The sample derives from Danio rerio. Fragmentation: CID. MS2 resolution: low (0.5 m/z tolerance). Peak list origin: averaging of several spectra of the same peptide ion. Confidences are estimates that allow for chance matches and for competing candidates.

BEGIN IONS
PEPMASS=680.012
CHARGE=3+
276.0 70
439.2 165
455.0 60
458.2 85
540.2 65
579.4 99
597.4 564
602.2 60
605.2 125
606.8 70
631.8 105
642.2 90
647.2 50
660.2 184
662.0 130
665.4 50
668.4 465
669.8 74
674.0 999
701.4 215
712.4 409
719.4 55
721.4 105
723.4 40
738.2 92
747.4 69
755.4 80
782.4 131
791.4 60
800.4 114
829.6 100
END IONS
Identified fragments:
y(2): 276.0
y(3): 439.2
y(4): 540.2
y(5): 597.4
y(6): 668.4
y(7): 755.4
y(13)++: 605.2
y(17)++: 747.4
b(5): 458.2
b(7): 602.2
b(8): 701.4
b(10): 829.6
b(15)++: 606.8
b(16)++: 642.2
b(18)++: 721.4
b(20)++: 800.4
y(5)-H2O: 579.4
y(14)-H2O++: 631.8
b(18)-H2O++: 712.4
precursor-H2O+++: 674.0
Peptide call: LSSAVSGVGAPASGAASAGTYTR, almost certain
Theoretical neutral mass: 2037.0127 Da
Matched intensity: 81%